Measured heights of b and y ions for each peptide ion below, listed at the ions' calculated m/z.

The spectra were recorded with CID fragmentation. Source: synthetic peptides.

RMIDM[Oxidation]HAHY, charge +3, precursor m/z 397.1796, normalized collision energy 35
144.5781 2 b2++
182.0812 217 y1+
201.1201 8 b3++
264.1217 53 y4++
288.1489 41 b2+
319.1401 48 y2+
332.1513 23 b5++
337.6394 999 y5++
390.1772 132 y3+
401.2329 32 b3+
436.1993 36 b7++
504.7288 475 b8++
516.2599 867 b4+
517.2151 224 y8++
527.2361 66 y4+
663.2953 37 b5+
674.2715 7 y5+
789.2985 5 y6+
800.3542 6 b6+
871.3913 33 b7+

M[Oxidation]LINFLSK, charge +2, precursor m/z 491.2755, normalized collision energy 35
147.1128 16 y1+
234.1448 184 y2+
261.1267 275 b2+
347.2289 58 y3+
361.2158 22 y6++
374.2108 327 b3+
417.7578 2 y7++
494.2973 4 y4+
608.3402 583 y5+
635.3221 41 b5+
721.4243 999 y6+
748.4062 76 b6+
834.5084 73 y7+
835.4382 85 b7+

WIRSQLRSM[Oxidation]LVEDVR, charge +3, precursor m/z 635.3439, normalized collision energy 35
195.1108 1 y3++
272.1555 5 b4++
274.1874 228 y2+
300.1707 1 b2+
309.1663 1 y5++
336.1848 1 b5++
389.2143 4 y3+
456.2718 4 b3+
470.7774 5 b7++
514.2934 2 b8++
518.2569 4 y4+
543.3038 3 b4+
560.7926 1 y9++
587.8111 4 b9++
617.3253 22 y5+
617.3347 22 y10++
644.3531 2 b10++
671.3624 3 b5+
724.8799 2 y12++
730.4094 7 y6+
758.4086 12 b12++
784.4464 319 b6+
802.9305 1 y13++
815.9221 999 b13++
859.4725 1 y14++
865.4564 14 b14++
877.4448 1 y7+
940.5475 1 b7+
964.4768 2 y8+
1027.5796 1 b8+
1174.6150 1 b9+
1287.6991 1 b10+
1630.8370 1 b13+

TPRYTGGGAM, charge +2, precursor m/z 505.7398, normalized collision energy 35
150.0583 165 y1+
199.1077 21 b2+
221.0954 95 y2+
278.1169 29 y3+
310.1635 1 b5++
335.1384 24 y4+
355.2088 70 b3+
367.1850 11 b7++
392.1598 81 y5+
395.6957 94 b8++
406.6896 11 y8++
431.2143 841 b9++
455.2160 81 y9++
493.2075 58 y6+
518.2722 72 b4+
619.3198 162 b5+
656.2708 44 y7+
676.3413 93 b6+
733.3628 114 b7+
790.3842 279 b8+
812.3719 48 y8+
861.4213 999 b9+
909.4247 9 y9+

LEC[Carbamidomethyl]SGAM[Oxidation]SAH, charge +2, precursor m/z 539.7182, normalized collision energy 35
156.0768 10 y1+
227.1139 9 y2+
243.1339 277 b2+
266.6129 1 y5++
295.1236 1 y6++
314.1459 67 y3+
338.6396 6 y7++
403.1646 231 b3+
418.6549 999 y8++
461.1813 88 y4+
483.1762 113 y9++
490.1966 68 b4+
532.2184 97 y5+
547.2181 9 b5+
589.2399 258 y6+
618.2552 38 b6+
676.2719 432 y7+
765.2906 45 b7+
836.3026 901 y8+
852.3226 11 b8+
923.3597 36 b9+
965.3452 16 y9+

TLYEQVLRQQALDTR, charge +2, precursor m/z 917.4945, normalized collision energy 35
276.1666 213 y2+
378.2024 5 b3+
391.1936 10 y3+
416.2196 1 y7++
494.2701 2 y8++
502.2822 1 b8++
504.2776 8 y4+
507.2449 5 b4+
550.8122 2 y9++
566.3115 2 b9++
575.3148 19 y5+
600.3464 6 y10++
630.3408 4 b10++
635.3035 5 b5+
664.3757 107 y11++
665.8593 9 b11++
703.3734 17 y6+
722.4014 1 b12++
728.8970 7 y12++
734.3719 11 b6+
810.4286 7 y13++
830.4387 4 b14++
831.4319 40 y7+
847.4560 5 b7+
866.9706 8 y14++
987.5330 5 y8+
1003.5571 49 b8+
1100.6171 2 y9+
1131.6157 19 b9+
1199.6855 3 y10+
1259.6743 30 b10+
1327.7440 4 y11+
1330.7114 25 b11+
1443.7954 40 b12+
1456.7866 1 y12+
1558.8224 999 b13+
1619.8500 1 y13+
1659.8701 19 b14+

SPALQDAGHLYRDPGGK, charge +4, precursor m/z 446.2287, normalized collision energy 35
131.0815 2 y3++
147.1128 8 y1+
179.6079 1 y4++
185.0921 160 b2+
204.1343 7 y2+
210.4504 2 y6+++
237.1214 1 y5++
256.1292 98 b3+
261.1557 8 y3+
264.8048 2 y7+++
302.4995 2 y8+++
315.1719 10 y6++
348.1858 67 y9+++
358.2085 568 y4+
367.1930 35 y10+++
369.2133 63 b4+
390.8720 697 y11+++
429.2143 83 y12+++
437.2264 97 b12+++
439.2118 19 b9++
453.2456 22 y8++
471.9005 188 y13+++
473.2354 13 y5+
475.5688 452 b13+++
495.7538 21 b10++
497.2718 29 b5+
507.9197 12 b14+++
509.5952 402 y14+++
521.7751 54 y9++
533.2742 999 y15+++
545.9340 31 b16+++
550.2858 81 y10++
577.2855 42 b11++
585.8044 173 y11++
612.2988 173 b6+
629.3365 4 y6+
643.3178 141 y12++
655.3360 3 b12++
683.3359 3 b7+
707.3471 207 y13++
712.8495 7 b13++
740.3574 3 b8+
761.3759 2 b14++
763.8892 9 y14++
792.3999 5 y7+
799.4077 6 y15++
877.4163 2 b9+
905.4839 1 y8+
1042.5428 1 y9+
1170.6014 1 y11+
1285.6284 1 y12+

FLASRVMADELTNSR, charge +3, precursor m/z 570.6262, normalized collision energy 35
175.1190 9 y1+
239.1244 3 y4++
261.1598 109 b2+
262.1510 34 y2+
288.1686 3 b5++
295.6665 10 y5++
332.1969 16 b3+
337.7029 11 b6++
360.1878 7 y6++
376.1939 72 y3+
403.2231 14 b7++
417.7012 15 y7++
419.2289 5 b4+
438.7416 22 b8++
453.2198 17 y8++
477.2416 239 y4+
496.2551 44 b9++
518.7401 18 y9++
560.7764 146 b10++
568.2742 1 y10++
575.3300 6 b5+
590.3256 97 y5+
617.3184 124 b11++
646.3248 18 y11++
667.8423 51 b12++
674.3984 28 b6+
689.8408 79 y12++
719.3682 31 y6+
725.3594 999 y13++
768.3798 14 b14++
781.9014 69 y14++
805.4389 30 b7+
834.3952 29 y7+
876.4760 18 b8+
905.4323 31 y8+
991.5030 12 b9+
1036.4728 3 y9+
1120.5455 29 b10+
1135.5413 1 y10+
1233.6296 2 b11+

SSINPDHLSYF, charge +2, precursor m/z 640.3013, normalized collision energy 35
288.1554 32 b3+
329.1496 263 y2+
333.6659 1 y5++
376.1721 17 b7++
391.1794 21 y6++
402.1983 203 b4+
416.1816 24 y3+
432.7141 10 b8++
476.2302 35 b9++
496.7273 38 y8++
499.2511 32 b5+
529.2657 50 y4+
553.2693 306 y9++
557.7618 999 b10++
614.2780 63 b6+
666.3246 35 y5+
751.3369 38 b7+
781.3515 20 y6+
864.4210 133 b8+
878.4043 511 y7+
951.4531 386 b9+
992.4472 214 y8+
1105.5312 32 y9+
1114.5164 394 b10+
1192.5634 9 y10+

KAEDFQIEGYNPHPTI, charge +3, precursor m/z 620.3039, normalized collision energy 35
200.1394 5 b2+
233.1496 17 y2+
234.1343 3 y4++
282.6606 39 y5++
296.1423 8 b5++
329.1819 48 b3+
330.2024 178 y3+
339.6821 62 y6++
360.1716 126 b6++
416.7136 287 b7++
421.2138 101 y7++
444.2089 57 b4+
449.7245 230 y8++
467.2613 260 y4+
481.2349 577 b8++
509.7456 294 b9++
514.2458 309 y9++
564.3140 999 y5+
570.7878 365 y10++
591.2773 810 b5+
634.8171 81 y11++
648.2988 835 b11++
678.3569 450 y6+
696.8251 35 b12++
708.3513 30 y12++
719.3359 717 b6+
765.3546 399 b13++
765.8648 399 y13++
830.3861 13 y14++
832.4199 479 b7+
841.4203 310 y7+
864.4048 349 b15++
865.9047 121 y15++
898.4418 929 y8+
961.4625 228 b8+
1018.4840 141 b9+
1027.4844 359 y9+
1140.5684 54 y10+
1181.5474 43 b10+
1295.5902 5 b11+

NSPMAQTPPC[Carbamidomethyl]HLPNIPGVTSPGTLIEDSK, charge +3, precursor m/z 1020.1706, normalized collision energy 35
299.1350 3 b3+
349.1718 23 y3+
403.2187 25 y7++
430.1755 26 b4+
478.2144 23 y4+
480.2558 20 y9++
501.2126 51 b5+
523.7719 15 y10++
574.2957 35 y11++
591.2985 45 y5+
611.2606 90 b11++
623.8299 31 y12++
629.2712 91 b6+
652.3406 32 y13++
667.8026 40 b12++
700.8670 517 y14++
704.3825 38 y6+
716.3290 18 b13++
730.3188 64 b7+
757.4091 128 y15++
773.3505 129 b14++
805.4302 92 y7+
814.4305 87 y16++
827.3716 109 b8+
829.8925 593 b15++
862.4517 85 y8+
862.9569 309 y17++
878.4189 95 b16++
919.4989 200 y18++
924.4244 58 b9+
956.4639 419 b18++
959.5044 431 y9+
988.0284 381 y19++
1006.9877 68 b19++
1046.5364 205 y10+
1050.5037 175 b20++
1068.0437 25 y20++
1084.4551 326 b10+
1099.0300 46 b21++
1116.5701 141 y21++
1127.5408 60 b22++
1147.5841 323 y11+
1165.0964 859 y22++
1215.6204 590 y23++
1221.5139 107 b11+
1234.6067 104 b24++
1246.6525 76 y12+
1279.6495 196 y24++
1303.6740 49 y13+
1315.1682 125 y25++
1334.5980 194 b12+
1355.6700 41 b26++
1380.6884 43 y26++
1400.7268 999 y14+
1413.1835 105 b27++
1429.2147 232 y27++
1431.6508 13 b13+
1456.6995 48 b28++
1472.7308 12 y28++
1513.8108 58 y15+
1545.6937 42 b14+
1627.8538 5 y16+
1658.7777 261 b15+
1724.9065 17 y17+
1755.8306 11 b16+
1812.8519 4 b17+